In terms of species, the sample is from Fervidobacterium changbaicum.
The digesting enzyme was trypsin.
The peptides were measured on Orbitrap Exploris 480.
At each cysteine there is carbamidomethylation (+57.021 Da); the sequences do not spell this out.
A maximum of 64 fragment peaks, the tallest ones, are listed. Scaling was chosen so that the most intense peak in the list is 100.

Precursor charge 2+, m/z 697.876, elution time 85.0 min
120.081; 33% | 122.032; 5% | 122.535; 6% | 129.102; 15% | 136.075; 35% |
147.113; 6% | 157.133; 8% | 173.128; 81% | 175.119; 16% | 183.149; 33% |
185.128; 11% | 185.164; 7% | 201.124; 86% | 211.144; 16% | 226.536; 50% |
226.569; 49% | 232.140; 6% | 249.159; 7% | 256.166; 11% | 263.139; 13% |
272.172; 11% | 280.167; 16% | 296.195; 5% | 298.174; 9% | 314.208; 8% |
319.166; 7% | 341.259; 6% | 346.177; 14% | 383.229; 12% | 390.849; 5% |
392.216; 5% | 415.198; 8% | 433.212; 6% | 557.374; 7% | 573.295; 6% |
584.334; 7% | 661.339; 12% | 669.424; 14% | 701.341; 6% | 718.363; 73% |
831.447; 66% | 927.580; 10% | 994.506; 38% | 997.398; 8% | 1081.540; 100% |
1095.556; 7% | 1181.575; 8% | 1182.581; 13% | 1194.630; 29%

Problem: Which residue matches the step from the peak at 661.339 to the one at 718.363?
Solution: Measured gap 57.024 versus residue mass 57.021: a match to glycine (G).

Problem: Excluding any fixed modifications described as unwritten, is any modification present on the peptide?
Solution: Nope.

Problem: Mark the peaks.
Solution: y9 at 1081.54, b2 at 201.12, a2 at 173.13, y6 at 718.36, y7 at 831.45, y8 at 994.51, immonium Y at 136.08, immonium F at 120.08, y10 at 1194.63, y1 at 175.12, b4-H2O at 383.23, y5 at 661.34, y2 at 272.17, b3 at 314.21, y6-NH3 at 701.34, b3-H2O at 296.20

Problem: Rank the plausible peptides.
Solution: SIISYIGQNFPR (confidence 0.99)

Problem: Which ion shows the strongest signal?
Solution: Peak m/z 1081.540 -> y9: the last 9 residues (SYIGQNFPR), charge 1+.